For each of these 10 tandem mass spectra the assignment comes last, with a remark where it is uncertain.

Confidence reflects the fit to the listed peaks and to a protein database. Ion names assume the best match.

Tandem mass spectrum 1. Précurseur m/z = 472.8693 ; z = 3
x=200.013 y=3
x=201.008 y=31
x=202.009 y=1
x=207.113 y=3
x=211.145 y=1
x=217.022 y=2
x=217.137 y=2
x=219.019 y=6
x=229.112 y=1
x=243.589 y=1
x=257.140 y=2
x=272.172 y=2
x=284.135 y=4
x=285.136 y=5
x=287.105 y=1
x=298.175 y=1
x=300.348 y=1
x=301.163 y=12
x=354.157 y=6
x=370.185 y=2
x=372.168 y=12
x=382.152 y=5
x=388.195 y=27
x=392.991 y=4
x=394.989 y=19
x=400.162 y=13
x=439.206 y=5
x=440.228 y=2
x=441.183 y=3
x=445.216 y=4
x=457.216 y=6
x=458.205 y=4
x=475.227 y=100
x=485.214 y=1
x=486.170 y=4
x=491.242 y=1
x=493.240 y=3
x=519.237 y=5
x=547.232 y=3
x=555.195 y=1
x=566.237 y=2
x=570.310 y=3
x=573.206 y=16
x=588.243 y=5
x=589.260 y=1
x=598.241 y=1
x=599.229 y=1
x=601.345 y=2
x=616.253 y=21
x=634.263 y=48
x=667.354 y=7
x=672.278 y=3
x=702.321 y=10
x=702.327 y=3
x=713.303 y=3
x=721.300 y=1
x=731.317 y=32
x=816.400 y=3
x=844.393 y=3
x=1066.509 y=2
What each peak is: [(486.170, "y4"), (243.589, "y4^2"), (573.206, "y5 +S"), (287.105, "y5^2"), (372.168, "b3 +SFH"), (519.237, "b4 +F"), (634.263, "b5 +D"), (731.317, "b6 +P"), (844.393, "b7 +L"), (301.163, "y3-H3PO4"), (388.195, "y4-H3PO4"), (475.227, "y5-H3PO4"), (555.195, "y5-H2O"), (354.157, "b3-H2O"), (616.253, "b5-H2O"), (713.303, "b6-H2O"), (457.216, "b8-H2O^2"), (207.113, "a2"), (491.242, "a4"), (211.145, "internal PL"), (257.140, "internal FH-CO"), (285.136, "internal FH"), (298.175, "internal PLS"), (400.162, "internal HFD"), (547.232, "internal FHFD")]
Candidates: {"SFHFDPLSSGS(+79.97)R": "probable, 90%", "SFHFDPLSS(+79.97)GSR": "unlikely, 10%"}
Too few site-determining ions to place the modification firmly.
Species: Homo sapiens
Observed mass: 1415.586 Da

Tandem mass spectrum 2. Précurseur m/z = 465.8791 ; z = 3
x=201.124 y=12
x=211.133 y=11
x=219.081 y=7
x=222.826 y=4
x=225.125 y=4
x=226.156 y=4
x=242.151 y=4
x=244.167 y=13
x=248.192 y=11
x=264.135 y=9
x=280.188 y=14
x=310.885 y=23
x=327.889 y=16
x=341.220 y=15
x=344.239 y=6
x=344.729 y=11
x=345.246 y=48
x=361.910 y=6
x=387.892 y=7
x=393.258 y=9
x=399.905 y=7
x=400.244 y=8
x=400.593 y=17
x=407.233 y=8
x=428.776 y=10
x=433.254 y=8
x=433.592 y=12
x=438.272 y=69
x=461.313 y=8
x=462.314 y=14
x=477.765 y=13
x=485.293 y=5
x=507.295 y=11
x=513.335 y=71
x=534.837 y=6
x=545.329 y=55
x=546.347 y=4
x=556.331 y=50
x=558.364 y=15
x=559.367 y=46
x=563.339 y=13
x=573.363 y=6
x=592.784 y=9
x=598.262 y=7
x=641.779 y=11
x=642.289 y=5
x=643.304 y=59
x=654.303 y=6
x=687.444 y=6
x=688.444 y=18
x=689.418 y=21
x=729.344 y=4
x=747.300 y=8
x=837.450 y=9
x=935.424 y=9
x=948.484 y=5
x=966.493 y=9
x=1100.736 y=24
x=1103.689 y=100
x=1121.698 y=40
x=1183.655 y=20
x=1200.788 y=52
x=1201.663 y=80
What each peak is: [(244.167, "y2 +PK"), (341.220, "y3 +P"), (438.272, "y4 +P"), (935.424, "y8"), (598.262, "y10^2 +ME"), (641.779, "y11^2 +S"), (201.124, "b2 +LS"), (226.156, "y2-H2O"), (507.295, "y5-H3PO4"), (837.450, "y8-H3PO4"), (966.493, "y9-H3PO4"), (592.784, "y11-H3PO4^2")]
Candidates: {"LSMEDSKS(+79.97)PPPK": "likely, 80%", "LSMEDS(+79.97)KSPPPK": "unlikely, 10%"}
Too few site-determining ions to place the modification firmly.
Species: Homo sapiens
Observed mass: 1394.615 Da

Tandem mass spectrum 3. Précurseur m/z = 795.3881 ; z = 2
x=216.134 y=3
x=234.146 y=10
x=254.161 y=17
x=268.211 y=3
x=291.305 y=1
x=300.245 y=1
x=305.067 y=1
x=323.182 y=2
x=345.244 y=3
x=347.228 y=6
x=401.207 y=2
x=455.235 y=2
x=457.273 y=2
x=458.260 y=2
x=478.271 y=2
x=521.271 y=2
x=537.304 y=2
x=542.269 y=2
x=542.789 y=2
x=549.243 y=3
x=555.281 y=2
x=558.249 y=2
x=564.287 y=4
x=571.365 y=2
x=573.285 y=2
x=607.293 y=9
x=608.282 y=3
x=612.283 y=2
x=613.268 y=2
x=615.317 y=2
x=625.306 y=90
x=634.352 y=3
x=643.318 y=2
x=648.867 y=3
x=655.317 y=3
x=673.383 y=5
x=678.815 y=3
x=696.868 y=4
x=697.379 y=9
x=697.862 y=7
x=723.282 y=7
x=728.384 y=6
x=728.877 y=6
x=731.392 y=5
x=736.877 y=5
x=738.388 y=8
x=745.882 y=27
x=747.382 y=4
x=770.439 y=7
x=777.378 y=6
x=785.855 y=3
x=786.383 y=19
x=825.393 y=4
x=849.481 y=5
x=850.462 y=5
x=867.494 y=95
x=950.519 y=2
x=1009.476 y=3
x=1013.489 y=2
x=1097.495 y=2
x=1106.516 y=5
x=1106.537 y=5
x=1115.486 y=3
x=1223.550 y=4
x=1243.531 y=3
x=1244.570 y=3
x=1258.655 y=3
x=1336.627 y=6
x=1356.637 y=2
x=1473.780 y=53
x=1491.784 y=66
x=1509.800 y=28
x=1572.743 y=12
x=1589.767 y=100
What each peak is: [(234.146, "y2 +SK"), (347.228, "y3 +L"), (673.383, "y6 +PTQ"), (770.439, "y7 +P"), (867.494, "y8 +P"), (625.306, "y11^2 +NST(+79.97)"), (1336.627, "y12 +S"), (254.161, "b2 +RP"), (455.235, "b4 +SN"), (542.269, "b5 +S"), (723.282, "b6 +T(+79.97)"), (1115.486, "b10"), (558.249, "b10^2"), (1243.531, "b11 +Q"), (1356.637, "b12 +L"), (678.815, "b12^2"), (216.134, "y2-H2O"), (457.273, "y4-H2O"), (458.260, "y4-NH3"), (849.481, "y8-H2O"), (850.462, "y8-NH3"), (950.519, "y9-H3PO4"), (323.182, "b3-H2O"), (1097.495, "b10-H2O"), (549.243, "b10-H2O^2"), (573.285, "b11-H3PO4^2"), (613.268, "b11-H2O^2"), (1258.655, "b12-H3PO4"), (786.383, "precursor-H2O^2"), (1589.767, "precursor"), (521.271, "internal PPPTQ"), (537.304, "internal PPTQL"), (634.352, "internal PPPTQL")]
Candidates: {"RPSNST(+79.97)PPPTQLSK": "probable, 95%"}
Species: Homo sapiens
Observed mass: 1588.762 Da

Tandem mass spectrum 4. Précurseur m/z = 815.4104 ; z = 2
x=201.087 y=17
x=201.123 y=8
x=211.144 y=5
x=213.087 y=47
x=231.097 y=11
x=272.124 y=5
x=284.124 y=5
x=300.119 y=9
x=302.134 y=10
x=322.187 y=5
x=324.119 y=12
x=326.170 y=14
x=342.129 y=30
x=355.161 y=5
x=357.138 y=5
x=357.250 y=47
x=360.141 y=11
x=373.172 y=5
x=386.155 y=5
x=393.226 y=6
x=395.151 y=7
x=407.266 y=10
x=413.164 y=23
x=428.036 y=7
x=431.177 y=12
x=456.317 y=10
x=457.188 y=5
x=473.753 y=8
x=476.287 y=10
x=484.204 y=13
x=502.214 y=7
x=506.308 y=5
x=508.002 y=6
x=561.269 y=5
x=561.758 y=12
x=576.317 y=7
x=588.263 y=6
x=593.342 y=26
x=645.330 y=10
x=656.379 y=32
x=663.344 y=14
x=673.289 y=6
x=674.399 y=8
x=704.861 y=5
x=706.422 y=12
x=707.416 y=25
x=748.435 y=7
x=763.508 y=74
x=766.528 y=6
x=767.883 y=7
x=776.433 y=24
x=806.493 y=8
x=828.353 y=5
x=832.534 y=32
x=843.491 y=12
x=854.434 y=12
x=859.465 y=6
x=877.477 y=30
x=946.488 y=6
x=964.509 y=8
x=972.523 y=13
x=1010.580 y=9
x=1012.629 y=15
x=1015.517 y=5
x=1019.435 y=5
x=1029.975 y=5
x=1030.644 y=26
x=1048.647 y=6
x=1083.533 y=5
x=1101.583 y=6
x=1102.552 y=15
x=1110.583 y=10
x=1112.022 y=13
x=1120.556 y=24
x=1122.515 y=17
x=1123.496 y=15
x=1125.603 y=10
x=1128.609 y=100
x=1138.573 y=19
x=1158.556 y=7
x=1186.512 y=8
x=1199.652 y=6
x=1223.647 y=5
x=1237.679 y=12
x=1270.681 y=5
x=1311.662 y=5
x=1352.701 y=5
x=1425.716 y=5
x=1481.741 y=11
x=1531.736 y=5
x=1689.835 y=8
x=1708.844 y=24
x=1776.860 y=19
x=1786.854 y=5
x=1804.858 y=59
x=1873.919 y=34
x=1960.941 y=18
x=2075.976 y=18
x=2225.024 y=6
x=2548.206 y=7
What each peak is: [(357.250, "y3 +PLK"), (456.317, "y4 +V"), (763.508, "y7 +PPI"), (1128.609, "y10 +PTS(+79.97)"), (1199.652, "y11 +A"), (1270.681, "y12 +A"), (231.097, "b2 +ET"), (360.141, "b3 +E"), (431.177, "b4 +A"), (502.214, "b5 +A"), (832.534, "y8-H3PO4"), (213.087, "b2-H2O"), (342.129, "b3-H2O"), (413.164, "b4-H2O"), (484.204, "b5-H2O"), (272.124, "internal EAA"), (284.124, "internal TEA-H2O"), (302.134, "internal TEA"), (373.172, "internal TEAA"), (407.266, "internal PPIV")]
Candidates: {"ETEAAPTS(+79.97)PPIVPLK": "confident, 98%"}
Species: Homo sapiens
Observed mass: 1628.806 Da

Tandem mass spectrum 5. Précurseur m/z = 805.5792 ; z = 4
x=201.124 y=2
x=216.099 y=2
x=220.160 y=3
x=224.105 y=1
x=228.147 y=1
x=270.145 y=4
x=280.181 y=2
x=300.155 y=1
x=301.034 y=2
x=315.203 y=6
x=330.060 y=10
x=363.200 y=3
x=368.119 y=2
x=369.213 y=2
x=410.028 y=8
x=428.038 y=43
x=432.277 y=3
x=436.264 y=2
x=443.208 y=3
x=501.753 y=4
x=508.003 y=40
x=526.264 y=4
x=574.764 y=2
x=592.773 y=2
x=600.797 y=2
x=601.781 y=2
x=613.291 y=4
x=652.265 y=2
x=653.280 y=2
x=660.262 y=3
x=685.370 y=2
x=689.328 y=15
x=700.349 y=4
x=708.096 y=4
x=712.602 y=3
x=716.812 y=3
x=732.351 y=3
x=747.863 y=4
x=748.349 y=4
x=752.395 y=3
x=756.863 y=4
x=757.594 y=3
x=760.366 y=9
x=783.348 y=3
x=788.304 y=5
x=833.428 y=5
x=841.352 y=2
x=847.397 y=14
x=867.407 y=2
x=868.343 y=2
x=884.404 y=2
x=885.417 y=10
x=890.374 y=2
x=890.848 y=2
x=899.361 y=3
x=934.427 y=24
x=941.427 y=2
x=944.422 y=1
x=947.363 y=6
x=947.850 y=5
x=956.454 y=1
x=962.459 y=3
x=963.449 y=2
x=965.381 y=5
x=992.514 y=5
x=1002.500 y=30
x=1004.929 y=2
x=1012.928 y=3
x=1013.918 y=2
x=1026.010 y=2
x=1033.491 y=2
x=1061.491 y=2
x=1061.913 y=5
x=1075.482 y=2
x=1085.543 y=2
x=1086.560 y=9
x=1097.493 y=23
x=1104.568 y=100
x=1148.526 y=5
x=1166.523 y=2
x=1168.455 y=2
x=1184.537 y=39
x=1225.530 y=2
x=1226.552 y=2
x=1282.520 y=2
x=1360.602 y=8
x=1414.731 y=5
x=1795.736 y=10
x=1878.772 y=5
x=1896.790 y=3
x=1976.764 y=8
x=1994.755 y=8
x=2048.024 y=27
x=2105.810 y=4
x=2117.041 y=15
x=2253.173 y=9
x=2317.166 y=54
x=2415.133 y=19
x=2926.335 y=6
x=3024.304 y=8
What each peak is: [(363.200, "y3 +TSR"), (526.264, "y4 +Y"), (689.328, "y5 +Y"), (760.366, "y6 +A"), (847.397, "y7 +S"), (934.427, "y8 +S"), (1097.493, "y9 +Y"), (224.105, "b6^3"), (899.361, "b8 +ND"), (947.363, "b15^2"), (1994.755, "b16 +T"), (1061.913, "b17^2 +Q"), (841.352, "b14-H3PO4^2"), (1795.736, "b15-H3PO4"), (1896.790, "b16-H3PO4"), (1976.764, "b16-H2O"), (2105.810, "b17-NH3"), (1012.928, "b17-H3PO4^2")]
Candidates: {"SRSHSDNDRPNC(+57.02)S(+79.97)WNTQYSSAYYTSR": "possible, 50%", "S(+79.97)RSHSDNDRPNC(+57.02)SWNTQYSSAYYTSR": "unlikely, 25%", "SRS(+79.97)HSDNDRPNC(+57.02)SWNTQYSSAYYTSR": "unlikely, 10%"}
Too few site-determining ions to place the modification firmly.
Species: Homo sapiens
Observed mass: 3218.288 Da

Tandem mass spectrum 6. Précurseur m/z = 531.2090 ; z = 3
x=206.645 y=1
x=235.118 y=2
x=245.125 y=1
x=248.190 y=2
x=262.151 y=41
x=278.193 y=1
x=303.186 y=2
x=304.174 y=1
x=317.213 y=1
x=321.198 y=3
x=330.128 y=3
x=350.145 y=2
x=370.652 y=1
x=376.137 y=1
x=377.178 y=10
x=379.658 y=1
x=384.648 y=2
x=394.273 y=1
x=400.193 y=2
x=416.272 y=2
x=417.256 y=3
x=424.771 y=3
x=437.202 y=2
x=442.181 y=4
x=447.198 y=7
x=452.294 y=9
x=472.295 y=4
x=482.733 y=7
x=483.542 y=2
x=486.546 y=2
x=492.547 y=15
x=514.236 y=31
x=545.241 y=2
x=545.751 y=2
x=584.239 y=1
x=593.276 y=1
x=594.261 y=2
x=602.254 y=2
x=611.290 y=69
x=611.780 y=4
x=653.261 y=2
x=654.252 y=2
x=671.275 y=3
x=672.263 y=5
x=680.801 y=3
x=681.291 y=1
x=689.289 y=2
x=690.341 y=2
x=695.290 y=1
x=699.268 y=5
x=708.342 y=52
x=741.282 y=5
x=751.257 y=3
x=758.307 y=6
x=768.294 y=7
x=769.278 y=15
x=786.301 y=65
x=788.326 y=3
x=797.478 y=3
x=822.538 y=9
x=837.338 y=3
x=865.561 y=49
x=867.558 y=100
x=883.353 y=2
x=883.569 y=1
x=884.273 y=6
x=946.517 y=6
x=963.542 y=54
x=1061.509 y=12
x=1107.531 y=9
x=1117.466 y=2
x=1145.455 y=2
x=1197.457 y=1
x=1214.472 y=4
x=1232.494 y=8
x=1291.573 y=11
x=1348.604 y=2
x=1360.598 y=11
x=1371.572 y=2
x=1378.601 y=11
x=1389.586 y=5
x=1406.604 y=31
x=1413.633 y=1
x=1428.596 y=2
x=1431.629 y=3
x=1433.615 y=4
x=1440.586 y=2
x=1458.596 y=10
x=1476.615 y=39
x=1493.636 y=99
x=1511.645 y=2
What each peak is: [(262.151, "y2 +SR"), (377.178, "y3 +D"), (514.236, "y4 +H"), (611.290, "y5 +P"), (708.342, "y6 +P"), (1107.531, "y9 +REN"), (611.780, "y10^2 +D"), (884.273, "b7"), (245.125, "y2-NH3"), (593.276, "y5-H2O"), (594.261, "y5-NH3"), (545.751, "y9-NH3^2"), (1291.573, "y11-H3PO4"), (1378.601, "y12-H3PO4"), (672.263, "b6-H3PO4"), (786.301, "b7-H3PO4"), (883.353, "b8-H3PO4"), (442.181, "b8-H3PO4^2"), (1117.466, "b10-H3PO4"), (1232.494, "b11-H3PO4"), (235.118, "internal PH"), (350.145, "internal PHD"), (400.193, "internal REN"), (447.198, "internal PPHD")]
Candidates: {"DSS(+79.97)DRENPPHDSR": "likely, 65%", "DS(+79.97)SDRENPPHDSR": "unlikely, 35%"}
Too few site-determining ions to place the modification firmly.
Species: Homo sapiens
Observed mass: 1590.605 Da

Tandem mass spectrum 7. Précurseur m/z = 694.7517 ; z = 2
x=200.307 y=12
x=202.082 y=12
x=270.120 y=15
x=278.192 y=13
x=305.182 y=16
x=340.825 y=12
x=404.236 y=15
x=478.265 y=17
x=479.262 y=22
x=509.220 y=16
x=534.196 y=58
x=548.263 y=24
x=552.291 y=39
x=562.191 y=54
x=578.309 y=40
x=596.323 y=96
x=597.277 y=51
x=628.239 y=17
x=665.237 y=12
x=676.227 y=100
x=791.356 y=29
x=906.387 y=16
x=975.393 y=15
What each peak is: [(305.182, "y3 +GTK"), (548.263, "y6 +GGE"), (791.356, "y9 +GGE"), (906.387, "y10 +D"), (202.082, "b2 +NS"), (975.393, "y11-H3PO4")]
Candidates: {"NSNS(+79.97)DGGEGGEGTK": "probable, 85%", "NS(+79.97)NSDGGEGGEGTK": "unlikely, 5%"}
Too few site-determining ions to place the modification firmly.
Species: Homo sapiens
Observed mass: 1387.489 Da

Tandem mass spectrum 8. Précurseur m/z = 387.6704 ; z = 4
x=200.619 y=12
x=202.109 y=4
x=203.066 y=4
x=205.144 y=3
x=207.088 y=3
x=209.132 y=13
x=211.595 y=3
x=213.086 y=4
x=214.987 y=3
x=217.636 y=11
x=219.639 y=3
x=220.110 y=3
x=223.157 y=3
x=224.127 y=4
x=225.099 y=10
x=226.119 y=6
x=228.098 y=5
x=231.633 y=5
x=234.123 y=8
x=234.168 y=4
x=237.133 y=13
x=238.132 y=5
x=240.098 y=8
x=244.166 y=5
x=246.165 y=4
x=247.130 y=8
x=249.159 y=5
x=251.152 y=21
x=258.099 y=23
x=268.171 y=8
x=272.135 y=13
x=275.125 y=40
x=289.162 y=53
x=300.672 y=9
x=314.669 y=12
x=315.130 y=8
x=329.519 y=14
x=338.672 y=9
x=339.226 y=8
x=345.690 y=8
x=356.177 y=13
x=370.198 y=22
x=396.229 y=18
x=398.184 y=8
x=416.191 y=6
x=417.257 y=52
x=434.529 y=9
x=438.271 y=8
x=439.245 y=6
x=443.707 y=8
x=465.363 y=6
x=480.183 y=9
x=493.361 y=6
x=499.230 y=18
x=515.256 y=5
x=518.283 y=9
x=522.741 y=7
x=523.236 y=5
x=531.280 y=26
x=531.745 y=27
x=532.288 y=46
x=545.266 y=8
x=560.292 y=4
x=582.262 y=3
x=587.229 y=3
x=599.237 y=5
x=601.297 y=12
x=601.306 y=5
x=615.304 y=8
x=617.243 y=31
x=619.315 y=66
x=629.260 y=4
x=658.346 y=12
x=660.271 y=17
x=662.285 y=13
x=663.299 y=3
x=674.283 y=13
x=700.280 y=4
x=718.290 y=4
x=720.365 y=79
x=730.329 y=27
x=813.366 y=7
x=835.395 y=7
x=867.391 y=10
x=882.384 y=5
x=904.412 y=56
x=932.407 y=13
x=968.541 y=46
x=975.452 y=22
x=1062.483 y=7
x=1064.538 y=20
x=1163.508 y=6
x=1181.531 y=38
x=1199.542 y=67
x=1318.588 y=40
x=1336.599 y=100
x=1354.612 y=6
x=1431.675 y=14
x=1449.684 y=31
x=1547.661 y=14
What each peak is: [(289.162, "y2 +NR"), (417.257, "y3 +K"), (209.132, "y3^2"), (532.288, "y4 +D"), (619.315, "y5 +S"), (720.365, "y6 +T"), (835.395, "y7 +D"), (251.152, "b2 +LH"), (272.135, "y2-NH3"), (200.619, "y3-NH3^2"), (515.256, "y4-NH3"), (601.306, "y5-H2O"), (904.412, "y8-H3PO4"), (975.452, "y9-H3PO4"), (1062.483, "y10-H3PO4"), (531.745, "y10-H3PO4^2"), (1199.542, "y11-H3PO4"), (1336.599, "y12-H3PO4"), (370.198, "b3-H2O"), (615.304, "b6-H3PO4"), (730.329, "b7-H3PO4"), (416.191, "b8-H3PO4^2"), (223.157, "a2"), (1547.661, "precursor"), (203.066, "internal SD"), (207.088, "internal HS-H2O"), (225.099, "internal HS"), (247.130, "internal HH-CO"), (275.125, "internal HH")]
Candidates: {"LHHSAS(+79.97)DTSDKNR": "likely, 70%", "LHHS(+79.97)ASDTSDKNR": "unlikely, 25%"}
Too few site-determining ions to place the modification firmly.
Species: Homo sapiens
Observed mass: 1546.652 Da

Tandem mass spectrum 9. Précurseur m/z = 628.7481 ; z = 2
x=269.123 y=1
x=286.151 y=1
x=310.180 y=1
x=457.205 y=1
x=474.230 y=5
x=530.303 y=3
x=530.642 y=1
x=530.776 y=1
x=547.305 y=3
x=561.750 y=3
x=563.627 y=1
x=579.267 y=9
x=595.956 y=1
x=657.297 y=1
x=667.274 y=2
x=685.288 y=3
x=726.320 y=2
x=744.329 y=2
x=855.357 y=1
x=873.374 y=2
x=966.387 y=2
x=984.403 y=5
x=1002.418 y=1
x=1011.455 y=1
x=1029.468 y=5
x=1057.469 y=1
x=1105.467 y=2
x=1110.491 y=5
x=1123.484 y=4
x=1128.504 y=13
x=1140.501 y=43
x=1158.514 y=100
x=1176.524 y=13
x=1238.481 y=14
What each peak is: [(474.230, "y4"), (286.151, "b2 +ER"), (457.205, "y4-NH3"), (657.297, "y6-H3PO4"), (744.329, "y7-H3PO4"), (873.374, "y8-H3PO4"), (1029.468, "y9-H3PO4"), (269.123, "b2-NH3"), (685.288, "b6-H3PO4"), (984.403, "b9-H3PO4")]
Candidates: {"ERESS(+79.97)NPSDR": "possible, 55%", "ERES(+79.97)SNPSDR": "unlikely, 30%"}
Too few site-determining ions to place the modification firmly.
Species: Homo sapiens
Observed mass: 1255.482 Da

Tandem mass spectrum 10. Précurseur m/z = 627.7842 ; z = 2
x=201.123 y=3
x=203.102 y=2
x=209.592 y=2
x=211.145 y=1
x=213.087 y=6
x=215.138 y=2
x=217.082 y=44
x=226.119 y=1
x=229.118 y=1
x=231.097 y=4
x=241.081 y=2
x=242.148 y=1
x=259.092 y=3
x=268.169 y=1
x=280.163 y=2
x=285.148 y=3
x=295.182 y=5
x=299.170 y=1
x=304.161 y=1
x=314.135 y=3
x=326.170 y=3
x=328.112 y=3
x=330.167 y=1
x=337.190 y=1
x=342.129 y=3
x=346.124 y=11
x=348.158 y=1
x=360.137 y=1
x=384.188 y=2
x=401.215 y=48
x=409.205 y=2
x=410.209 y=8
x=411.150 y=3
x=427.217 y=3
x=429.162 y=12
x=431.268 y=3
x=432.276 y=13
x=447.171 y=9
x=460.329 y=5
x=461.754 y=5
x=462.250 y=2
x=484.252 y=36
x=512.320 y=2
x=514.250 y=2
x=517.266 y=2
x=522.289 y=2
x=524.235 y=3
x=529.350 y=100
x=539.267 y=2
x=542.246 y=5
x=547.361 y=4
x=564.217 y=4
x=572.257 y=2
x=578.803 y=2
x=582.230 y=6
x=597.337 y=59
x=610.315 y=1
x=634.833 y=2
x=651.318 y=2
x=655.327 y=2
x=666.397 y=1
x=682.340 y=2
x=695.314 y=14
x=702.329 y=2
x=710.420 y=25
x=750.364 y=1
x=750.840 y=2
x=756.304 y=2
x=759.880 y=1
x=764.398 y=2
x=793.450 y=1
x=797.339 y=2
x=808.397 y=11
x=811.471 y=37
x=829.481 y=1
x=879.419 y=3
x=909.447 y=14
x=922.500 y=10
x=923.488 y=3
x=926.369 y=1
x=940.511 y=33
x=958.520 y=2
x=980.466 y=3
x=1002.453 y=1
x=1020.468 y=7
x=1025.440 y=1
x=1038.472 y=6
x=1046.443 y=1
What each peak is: [(304.161, "y2 +ER"), (401.215, "y3 +P"), (582.230, "y4 +T(+79.97)"), (695.314, "y5 +L"), (348.158, "y5^2"), (808.397, "y6 +L"), (909.447, "y7 +T"), (1038.472, "y8 +E"), (217.082, "b2 +SE"), (346.124, "b3 +E"), (447.171, "b4 +T"), (384.188, "y3-NH3"), (484.252, "y4-H3PO4"), (564.217, "y4-H2O"), (597.337, "y5-H3PO4"), (299.170, "y5-H3PO4^2"), (710.420, "y6-H3PO4"), (811.471, "y7-H3PO4"), (940.511, "y8-H3PO4"), (1020.468, "y8-H2O"), (328.112, "b3-H2O"), (429.162, "b4-H2O"), (542.246, "b5-H2O"), (655.327, "b6-H2O"), (578.803, "precursor-H3PO4^2"), (203.102, "internal ET-CO"), (213.087, "internal ET-H2O"), (215.138, "internal TL"), (231.097, "internal ET"), (241.081, "internal EE-H2O"), (259.092, "internal EE")]
Candidates: {"SEETLLT(+79.97)PER": "confident, 99%"}
Species: Homo sapiens
Observed mass: 1253.554 Da

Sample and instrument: Sample from Homo sapiens. The protease used was trypsin. The mass spectrometer used for acquisition was Q Exactive HF-X. Where isotope peaks gave a fragment's charge, it was converted to its singly charged m/z.